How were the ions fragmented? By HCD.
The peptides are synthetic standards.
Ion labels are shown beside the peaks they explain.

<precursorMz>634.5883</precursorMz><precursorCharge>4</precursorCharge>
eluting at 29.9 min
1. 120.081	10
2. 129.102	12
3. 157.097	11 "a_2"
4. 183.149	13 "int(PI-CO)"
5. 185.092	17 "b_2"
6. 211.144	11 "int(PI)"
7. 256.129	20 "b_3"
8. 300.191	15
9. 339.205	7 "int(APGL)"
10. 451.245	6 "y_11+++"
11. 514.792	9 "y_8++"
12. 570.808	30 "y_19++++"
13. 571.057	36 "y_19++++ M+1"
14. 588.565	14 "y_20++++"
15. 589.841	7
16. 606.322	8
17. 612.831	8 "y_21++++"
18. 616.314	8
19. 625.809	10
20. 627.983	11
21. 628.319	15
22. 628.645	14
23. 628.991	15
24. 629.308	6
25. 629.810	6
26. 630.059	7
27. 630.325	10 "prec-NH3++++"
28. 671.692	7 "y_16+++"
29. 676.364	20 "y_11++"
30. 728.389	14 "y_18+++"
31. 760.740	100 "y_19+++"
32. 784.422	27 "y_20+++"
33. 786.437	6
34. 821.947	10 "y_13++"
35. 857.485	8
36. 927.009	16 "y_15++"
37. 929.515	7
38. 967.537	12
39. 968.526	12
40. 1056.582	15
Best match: SPAPGLC[Carbamidomethyl]PIYKPPETRPAKWNR
Certainty: 90%
Modified residues: carbamidomethylation on C7
Chemical formula: C115H179N33O30S
Monoisotopic mass: 2534.3216 Da
Precursor error: +1.0 ppm
Backbone bonds with an ion: 9 of 21
Order taken from the database: G5-L6, P8-I9, Y10-K11, P12-E14, T15-R22